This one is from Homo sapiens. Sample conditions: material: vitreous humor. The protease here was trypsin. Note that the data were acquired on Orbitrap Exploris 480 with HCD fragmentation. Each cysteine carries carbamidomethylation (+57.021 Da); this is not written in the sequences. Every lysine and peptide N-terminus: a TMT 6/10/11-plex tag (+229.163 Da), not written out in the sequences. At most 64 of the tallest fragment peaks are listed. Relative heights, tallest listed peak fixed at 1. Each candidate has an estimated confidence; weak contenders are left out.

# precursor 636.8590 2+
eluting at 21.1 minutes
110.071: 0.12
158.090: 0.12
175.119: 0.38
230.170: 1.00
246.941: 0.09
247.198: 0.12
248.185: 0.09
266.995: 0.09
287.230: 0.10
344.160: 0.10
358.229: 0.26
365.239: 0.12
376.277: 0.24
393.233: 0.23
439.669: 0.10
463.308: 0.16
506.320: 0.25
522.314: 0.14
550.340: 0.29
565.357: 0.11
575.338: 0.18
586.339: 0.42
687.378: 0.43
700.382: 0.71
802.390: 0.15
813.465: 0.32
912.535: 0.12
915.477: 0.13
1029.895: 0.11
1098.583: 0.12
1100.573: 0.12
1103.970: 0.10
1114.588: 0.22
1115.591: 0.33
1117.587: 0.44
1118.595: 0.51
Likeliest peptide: QLDNIVGER
Match confidence: high
Modified residues: only the fixed ones
Monoisotopic mass: 1271.7037 Da
Bond coverage: 6 of 8
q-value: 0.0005
Observed mass: 1271.703 Da
Ions assigned:
175.12 y1
687.38 y6
358.23 b1
586.34 b3
700.38 b4
813.47 b5
912.54 b6
158.09 y1-NH3
344.16 y3-NH3
230.17 cleaved tag